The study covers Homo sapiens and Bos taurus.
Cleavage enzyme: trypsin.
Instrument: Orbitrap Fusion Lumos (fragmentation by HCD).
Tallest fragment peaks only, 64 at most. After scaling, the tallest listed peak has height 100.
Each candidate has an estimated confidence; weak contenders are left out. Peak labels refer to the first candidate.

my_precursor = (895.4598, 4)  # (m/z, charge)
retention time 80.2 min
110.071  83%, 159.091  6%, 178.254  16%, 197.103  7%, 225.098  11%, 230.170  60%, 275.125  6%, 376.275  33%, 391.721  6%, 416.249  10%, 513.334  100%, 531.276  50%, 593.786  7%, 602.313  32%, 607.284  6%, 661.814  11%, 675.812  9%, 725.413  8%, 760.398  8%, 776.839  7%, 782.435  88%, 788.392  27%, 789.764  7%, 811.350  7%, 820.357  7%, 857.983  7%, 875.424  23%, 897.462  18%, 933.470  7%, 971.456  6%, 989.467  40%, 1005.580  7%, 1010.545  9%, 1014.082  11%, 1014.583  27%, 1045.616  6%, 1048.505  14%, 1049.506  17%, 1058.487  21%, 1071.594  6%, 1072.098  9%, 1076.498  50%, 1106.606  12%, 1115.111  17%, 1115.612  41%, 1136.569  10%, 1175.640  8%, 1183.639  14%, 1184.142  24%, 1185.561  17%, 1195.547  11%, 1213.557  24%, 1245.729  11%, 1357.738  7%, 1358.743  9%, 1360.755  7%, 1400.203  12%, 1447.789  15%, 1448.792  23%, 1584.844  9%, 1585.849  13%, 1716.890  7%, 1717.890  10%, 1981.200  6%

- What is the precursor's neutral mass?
  A neutral mass of 3577.810 Da follows from (m/z − 1.00728) × 4.

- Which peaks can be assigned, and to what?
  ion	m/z
imm. H	110.071
imm. W	159.091
int(SH-CO)	197.103
int(SH)	225.098
cleaved tag	230.170
int(HH)	275.125
y1	376.275
y5++	391.721
b1	416.249
y2	513.334
b2	531.276
b3	602.313
b8++	607.284
b9++	675.812
y4	725.413
a4	760.398
b11++	776.839
y5	782.435
b4	788.392
b12-H2O++	811.350
b12++	820.357
b5	875.424
y6	897.462
b6-H2O	971.456
b6	989.467
y7	1010.545
y16++	1014.082
a7	1048.505
a7 13C	1049.506
b7-H2O	1058.487
y17++	1071.594
y17++ 13C	1072.098
b7	1076.498
y18-NH3++	1106.606
y18++	1115.111
y18++ 13C	1115.612
y19++	1183.639
y19++ 13C	1184.142
a8	1185.561
b8-H2O	1195.547
b8	1213.557
y10	1357.738
y10 13C	1358.743

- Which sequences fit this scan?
  [+229.1629]-WDAWSNSHHSDSLLSLRPLHIDGPDHK[+229.1629]
Posterior probability: 99%

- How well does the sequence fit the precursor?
  Error -3.3 ppm vs. calculated m/z 895.4628.

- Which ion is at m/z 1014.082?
  What appears at m/z 1014.082 is y16++, namely the last 16 residues (SLLSLRPLHIDGPDHK), charge 2+.

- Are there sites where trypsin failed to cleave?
  Zero.